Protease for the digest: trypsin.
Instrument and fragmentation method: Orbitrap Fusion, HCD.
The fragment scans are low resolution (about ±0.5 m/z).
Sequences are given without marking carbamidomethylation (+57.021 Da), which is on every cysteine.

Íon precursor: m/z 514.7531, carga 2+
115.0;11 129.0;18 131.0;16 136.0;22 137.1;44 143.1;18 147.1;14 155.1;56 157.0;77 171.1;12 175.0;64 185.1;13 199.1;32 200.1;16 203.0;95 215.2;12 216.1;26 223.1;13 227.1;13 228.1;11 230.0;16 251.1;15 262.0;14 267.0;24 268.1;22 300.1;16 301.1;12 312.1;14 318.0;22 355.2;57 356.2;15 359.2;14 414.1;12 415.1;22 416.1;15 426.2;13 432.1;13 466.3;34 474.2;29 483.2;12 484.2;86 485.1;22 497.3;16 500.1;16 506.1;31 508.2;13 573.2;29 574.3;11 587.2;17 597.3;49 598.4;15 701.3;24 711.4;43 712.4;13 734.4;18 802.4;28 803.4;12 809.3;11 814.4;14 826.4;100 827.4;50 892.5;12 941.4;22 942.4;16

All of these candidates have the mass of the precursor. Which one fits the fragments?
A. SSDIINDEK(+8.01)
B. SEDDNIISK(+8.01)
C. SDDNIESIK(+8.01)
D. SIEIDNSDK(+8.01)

Choice C (SDDNIESIK(+8.01)). b and y ions matched in the spectrum: 3 for A, 3 for B, 12 for C and 3 for D.

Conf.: 99%
Peak annotations:
y1 +K(+8.01)	155.1
y3 +SI	355.2
y4 +E	484.2
y5 +I	597.3
y6 +N	711.4
y7 +D	826.4
y8 +D	941.4
b2 +SD	203.0
b3 +D	318.0
b4 +N	432.1
y1-H2O	137.1
y2-NH3	251.1
b2-H2O	185.1
b3-H2O	300.1
b4-H2O	414.1
b4-NH3	415.1
a2	175.0
p-H2O 2+	506.1
y4 isotope	485.1
y5 isotope	598.4
y6 isotope	712.4
y7 isotope	827.4
y8 isotope	942.4